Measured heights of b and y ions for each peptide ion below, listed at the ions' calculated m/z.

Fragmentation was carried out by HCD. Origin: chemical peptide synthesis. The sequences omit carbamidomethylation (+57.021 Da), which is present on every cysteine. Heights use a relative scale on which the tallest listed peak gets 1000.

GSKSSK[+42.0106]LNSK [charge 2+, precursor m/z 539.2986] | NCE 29
mz:145.061; y:70; assignment:b2,
mz:147.113; y:260; assignment:y1,
mz:234.145; y:140; assignment:y2,
mz:273.156; y:50; assignment:b3,
mz:348.188; y:140; assignment:y3,
mz:360.188; y:90; assignment:b4,
mz:403.224; y:20; assignment:y7 2+,
mz:447.220; y:20; assignment:b5,
mz:461.272; y:110; assignment:y4,
mz:466.246; y:20; assignment:b9 2+,
mz:467.272; y:400; assignment:y8 2+,
mz:510.788; y:390; assignment:y9 2+,
mz:617.325; y:60; assignment:b6,
mz:631.377; y:100; assignment:y5,
mz:718.409; y:300; assignment:y6,
mz:730.409; y:60; assignment:b7,
mz:805.441; y:1000; assignment:y7,
mz:844.452; y:50; assignment:b8,
mz:931.484; y:50; assignment:b9,
mz:933.536; y:60; assignment:y8

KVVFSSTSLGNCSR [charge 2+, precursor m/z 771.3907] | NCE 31
mz:175.119; y:70; assignment:y1,
mz:228.171; y:140; assignment:b2,
mz:262.151; y:20; assignment:y2,
mz:327.239; y:260; assignment:b3,
mz:422.182; y:30; assignment:y3,
mz:474.307; y:140; assignment:b4,
mz:536.225; y:50; assignment:y4,
mz:561.340; y:80; assignment:b5,
mz:593.246; y:280; assignment:y5,
mz:608.275; y:10; assignment:y11 2+,
mz:648.372; y:20; assignment:b6,
mz:706.330; y:140; assignment:y6,
mz:793.362; y:270; assignment:y7,
mz:836.451; y:20; assignment:b8,
mz:894.410; y:220; assignment:y8,
mz:949.535; y:50; assignment:b9,
mz:981.442; y:440; assignment:y9,
mz:1068.474; y:830; assignment:y10,
mz:1215.542; y:1000; assignment:y11,
mz:1314.611; y:830; assignment:y12,
mz:1367.662; y:10; assignment:b13,
mz:1413.679; y:210; assignment:y13

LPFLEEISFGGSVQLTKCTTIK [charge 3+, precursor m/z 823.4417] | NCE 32
mz:147.113; y:360; assignment:y1,
mz:211.144; y:690; assignment:b2,
mz:260.197; y:200; assignment:y2,
mz:358.213; y:930; assignment:b3,
mz:361.245; y:130; assignment:y3,
mz:426.236; y:90; assignment:y7 2+,
mz:462.292; y:130; assignment:y4,
mz:471.297; y:280; assignment:b4,
mz:600.339; y:220; assignment:b5,
mz:622.323; y:330; assignment:y5,
mz:639.858; y:90; assignment:y11 2+,
mz:668.369; y:150; assignment:y12 2+,
mz:696.879; y:520; assignment:y13 2+,
mz:729.382; y:560; assignment:b6,
mz:750.418; y:340; assignment:y6,
mz:770.414; y:300; assignment:y14 2+,
mz:813.930; y:1000; assignment:y15 2+,
mz:842.466; y:360; assignment:b7,
mz:851.466; y:840; assignment:y7,
mz:870.472; y:480; assignment:y16 2+,
mz:929.498; y:220; assignment:b8,
mz:934.993; y:430; assignment:y17 2+,
mz:964.550; y:480; assignment:y8,
mz:999.514; y:630; assignment:y18 2+,
mz:1056.056; y:540; assignment:y19 2+,
mz:1076.566; y:200; assignment:b9,
mz:1092.608; y:500; assignment:y9,
mz:1129.590; y:420; assignment:y20 2+,
mz:1191.677; y:250; assignment:y10,
mz:1278.709; y:150; assignment:y11,
mz:1335.730; y:230; assignment:y12,
mz:1392.752; y:480; assignment:y13,
mz:1626.852; y:280; assignment:y15

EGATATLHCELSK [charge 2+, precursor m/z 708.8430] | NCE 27
mz:147.113; y:342; assignment:y1,
mz:187.071; y:171; assignment:b2,
mz:234.145; y:434; assignment:y2,
mz:258.108; y:171; assignment:b3,
mz:347.229; y:237; assignment:y3,
mz:359.156; y:66; assignment:b4,
mz:476.271; y:53; assignment:y4,
mz:494.250; y:171; assignment:y8 2+,
mz:529.769; y:158; assignment:y9 2+,
mz:580.292; y:500; assignment:y10 2+,
mz:592.274; y:66; assignment:b11 2+,
mz:615.811; y:329; assignment:y11 2+,
mz:635.790; y:197; assignment:b12 2+,
mz:636.302; y:447; assignment:y5,
mz:644.325; y:408; assignment:b7,
mz:773.361; y:1000; assignment:y6,
mz:781.384; y:184; assignment:b8,
mz:886.445; y:605; assignment:y7,
mz:987.493; y:947; assignment:y8,
mz:1058.530; y:710; assignment:y9,
mz:1070.457; y:211; assignment:b10,
mz:1159.578; y:250; assignment:y10,
mz:1183.541; y:368; assignment:b11,
mz:1270.573; y:513; assignment:b12

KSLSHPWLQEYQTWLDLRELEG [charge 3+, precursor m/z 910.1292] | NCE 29
mz:205.082; y:53; assignment:y2,
mz:318.166; y:32; assignment:y3,
mz:416.250; y:53; assignment:b4,
mz:418.724; y:64; assignment:b7 2+,
mz:475.266; y:117; assignment:b8 2+,
mz:539.296; y:309; assignment:b9 2+,
mz:553.309; y:840; assignment:b5,
mz:603.310; y:255; assignment:y5,
mz:603.817; y:713; assignment:b10 2+,
mz:650.362; y:64; assignment:b6,
mz:685.349; y:426; assignment:b11 2+,
mz:716.394; y:873; assignment:y6,
mz:749.378; y:415; assignment:b12 2+,
mz:799.902; y:298; assignment:b13 2+,
mz:831.421; y:1000; assignment:y7,
mz:836.441; y:245; assignment:b7,
mz:892.941; y:96; assignment:b14 2+,
mz:944.505; y:819; assignment:y8,
mz:949.525; y:340; assignment:b8,
mz:1006.997; y:74; assignment:b16 2+,
mz:1077.584; y:149; assignment:b9,
mz:1088.539; y:106; assignment:y17 2+,
mz:1130.584; y:702; assignment:y9,
mz:1141.589; y:74; assignment:b18 2+,
mz:1206.111; y:74; assignment:b19 2+,
mz:1206.627; y:351; assignment:b10,
mz:1231.632; y:617; assignment:y10,
mz:1262.653; y:64; assignment:b20 2+,
mz:1359.690; y:149; assignment:y11,
mz:1369.690; y:96; assignment:b11

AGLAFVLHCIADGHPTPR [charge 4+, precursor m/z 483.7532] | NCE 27
mz:129.066; y:70; assignment:b2,
mz:175.119; y:10; assignment:y1,
mz:235.640; y:40; assignment:y4 2+,
mz:242.150; y:230; assignment:b3,
mz:272.172; y:20; assignment:y2,
mz:304.169; y:20; assignment:y5 2+,
mz:313.187; y:50; assignment:b4,
mz:332.680; y:190; assignment:y6 2+,
mz:390.193; y:10; assignment:y7 2+,
mz:420.868; y:120; assignment:y11 3+,
mz:425.712; y:30; assignment:y8 2+,
mz:458.563; y:150; assignment:y12 3+,
mz:470.272; y:470; assignment:y4,
mz:482.254; y:30; assignment:y9 2+,
mz:491.586; y:200; assignment:y13 3+,
mz:540.609; y:640; assignment:y14 3+,
mz:562.269; y:170; assignment:y10 2+,
mz:564.288; y:1000; assignment:y15 3+,
mz:601.982; y:170; assignment:y16 3+,
mz:607.331; y:10; assignment:y5,
mz:620.989; y:330; assignment:y17 3+,
mz:630.799; y:300; assignment:y11 2+,
mz:664.353; y:40; assignment:y6,
mz:687.341; y:220; assignment:y12 2+,
mz:736.875; y:120; assignment:y13 2+,
mz:779.379; y:30; assignment:y7,
mz:810.409; y:70; assignment:y14 2+,
mz:845.928; y:70; assignment:y15 2+,
mz:850.417; y:40; assignment:y8,
mz:963.501; y:10; assignment:y9,
mz:1123.531; y:30; assignment:y10

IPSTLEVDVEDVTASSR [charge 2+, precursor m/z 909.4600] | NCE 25
mz:175.119; y:40; assignment:y1,
mz:211.144; y:120; assignment:b2,
mz:262.151; y:20; assignment:y2,
mz:298.176; y:80; assignment:b3,
mz:349.183; y:70; assignment:y3,
mz:399.224; y:200; assignment:b4,
mz:420.220; y:70; assignment:y4,
mz:512.308; y:180; assignment:b5,
mz:521.268; y:130; assignment:y5,
mz:620.336; y:130; assignment:y6,
mz:641.350; y:250; assignment:b6,
mz:735.363; y:120; assignment:y7,
mz:740.419; y:210; assignment:b7,
mz:804.392; y:20; assignment:y15 2+,
mz:852.918; y:1000; assignment:y16 2+,
mz:855.446; y:160; assignment:b8,
mz:864.406; y:280; assignment:y8,
mz:954.514; y:80; assignment:b9,
mz:963.474; y:220; assignment:y9,
mz:1078.501; y:620; assignment:y10,
mz:1083.557; y:50; assignment:b10,
mz:1177.570; y:430; assignment:y11,
mz:1198.584; y:50; assignment:b11,
mz:1297.652; y:40; assignment:b12,
mz:1306.612; y:490; assignment:y12,
mz:1419.696; y:180; assignment:y13,
mz:1520.744; y:80; assignment:y14,
mz:1607.776; y:180; assignment:y15,
mz:1704.829; y:20; assignment:y16

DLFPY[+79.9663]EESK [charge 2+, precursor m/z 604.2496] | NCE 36
mz:147.113; y:140; assignment:y1,
mz:229.118; y:440; assignment:b2,
mz:234.145; y:170; assignment:y2,
mz:363.187; y:40; assignment:y3,
mz:416.660; y:570; assignment:y6 2+,
mz:490.194; y:120; assignment:y7 2+,
mz:492.230; y:120; assignment:y4,
mz:735.260; y:170; assignment:y5,
mz:832.312; y:1000; assignment:y6,
mz:979.381; y:130; assignment:y7

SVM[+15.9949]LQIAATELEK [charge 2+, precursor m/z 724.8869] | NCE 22
mz:147.113; y:80; assignment:y1,
mz:187.108; y:103; assignment:b2,
mz:276.155; y:80; assignment:y2,
mz:334.143; y:552; assignment:b3,
mz:389.239; y:80; assignment:y3,
mz:447.227; y:253; assignment:b4,
mz:518.282; y:115; assignment:y4,
mz:575.286; y:345; assignment:b5,
mz:619.330; y:195; assignment:y5,
mz:631.837; y:1000; assignment:y11 2+,
mz:681.371; y:23; assignment:y12 2+,
mz:688.370; y:333; assignment:b6,
mz:690.367; y:345; assignment:y6,
mz:759.407; y:126; assignment:b7,
mz:761.404; y:759; assignment:y7,
mz:830.444; y:69; assignment:b8,
mz:874.488; y:552; assignment:y8,
mz:931.492; y:34; assignment:b9,
mz:1002.547; y:345; assignment:y9,
mz:1060.534; y:11; assignment:b10,
mz:1115.631; y:276; assignment:y10,
mz:1173.618; y:23; assignment:b11,
mz:1262.666; y:92; assignment:y11,
mz:1302.661; y:23; assignment:b12